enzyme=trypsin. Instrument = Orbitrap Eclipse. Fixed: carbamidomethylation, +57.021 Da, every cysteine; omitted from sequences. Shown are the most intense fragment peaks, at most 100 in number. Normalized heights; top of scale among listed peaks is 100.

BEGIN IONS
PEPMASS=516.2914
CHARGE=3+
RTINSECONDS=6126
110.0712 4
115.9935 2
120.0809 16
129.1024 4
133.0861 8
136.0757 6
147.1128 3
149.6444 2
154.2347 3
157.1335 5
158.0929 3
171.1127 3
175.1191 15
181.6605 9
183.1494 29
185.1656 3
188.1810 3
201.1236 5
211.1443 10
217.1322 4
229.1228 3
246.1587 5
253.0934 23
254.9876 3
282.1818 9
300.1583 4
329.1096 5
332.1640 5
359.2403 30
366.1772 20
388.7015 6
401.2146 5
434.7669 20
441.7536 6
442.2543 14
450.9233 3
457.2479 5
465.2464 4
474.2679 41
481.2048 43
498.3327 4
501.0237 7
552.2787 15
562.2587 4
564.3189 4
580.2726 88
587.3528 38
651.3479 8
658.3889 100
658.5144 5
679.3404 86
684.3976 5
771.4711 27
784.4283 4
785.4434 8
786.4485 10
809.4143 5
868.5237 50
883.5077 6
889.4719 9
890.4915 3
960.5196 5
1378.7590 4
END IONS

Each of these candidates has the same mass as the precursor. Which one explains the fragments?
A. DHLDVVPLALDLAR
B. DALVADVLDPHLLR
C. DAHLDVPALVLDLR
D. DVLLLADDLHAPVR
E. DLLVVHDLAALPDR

It's A: DHLDVVPLALDLAR. b and y ions matched: 17 for A, 2 for B, 1 for C, 1 for D and 2 for E.

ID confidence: 0.99
Marked peaks: 110.0712: imm. H, 158.0929: y1-NH3+, 175.1191: y1+, 183.1494: int. PL-CO, 211.1443: int. PL, 229.1228: y4-NH3++, 246.1587: y2+, 253.0934: b2+, 282.1818: int. PLA, 300.1583: int. ALD, 359.2403: y3+, 366.1772: b3+, 388.7015: b7++, 434.7669: y8++, 465.2464: int. HLDV, 474.2679: y4+, 481.2048: b4+, 552.2787: a5+, 562.2587: b5-H2O+, 580.2726: b5+, 587.3528: y5+, 651.3479: a6+, 658.3889: y6+, 679.3404: b6+, 771.4711: y7+, 868.5237: y8+, 889.4719: b8+, 960.5196: b9+